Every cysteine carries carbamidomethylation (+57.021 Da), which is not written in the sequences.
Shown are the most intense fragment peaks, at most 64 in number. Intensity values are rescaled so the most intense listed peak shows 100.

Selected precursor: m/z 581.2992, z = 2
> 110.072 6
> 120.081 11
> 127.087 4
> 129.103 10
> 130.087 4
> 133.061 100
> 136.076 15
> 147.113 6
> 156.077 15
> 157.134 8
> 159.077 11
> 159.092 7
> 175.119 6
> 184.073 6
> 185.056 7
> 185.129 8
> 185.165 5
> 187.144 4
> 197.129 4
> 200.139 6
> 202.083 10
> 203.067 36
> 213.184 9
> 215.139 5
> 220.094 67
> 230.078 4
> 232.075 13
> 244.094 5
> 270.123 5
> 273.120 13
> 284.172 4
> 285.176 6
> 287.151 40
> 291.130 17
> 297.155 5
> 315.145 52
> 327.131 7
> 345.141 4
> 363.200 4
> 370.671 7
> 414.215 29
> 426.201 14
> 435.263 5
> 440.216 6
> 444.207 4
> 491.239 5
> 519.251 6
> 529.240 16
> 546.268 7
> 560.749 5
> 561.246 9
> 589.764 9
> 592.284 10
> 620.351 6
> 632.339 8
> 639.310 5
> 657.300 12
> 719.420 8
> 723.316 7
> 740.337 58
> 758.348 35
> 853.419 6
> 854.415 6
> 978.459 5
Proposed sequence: NNDVLQTVMK
Match confidence: about even, 55%
Next best: REENQTIGSK (less likely, 10%)
The evidence is split between these peptides.
Observed mass: 1160.584 Da
Ion assignments (best match): 147.11: y1 | 719.42: y6 | 129.10: y1-H2O | 130.09: y1-NH3

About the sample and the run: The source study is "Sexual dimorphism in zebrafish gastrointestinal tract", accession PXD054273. Organism(s): Danio rerio. Sample conditions: material: gastrointestinal tract. Digestion enzyme: trypsin. The spectra come from Q Exactive HF, and fragmentation was by HCD.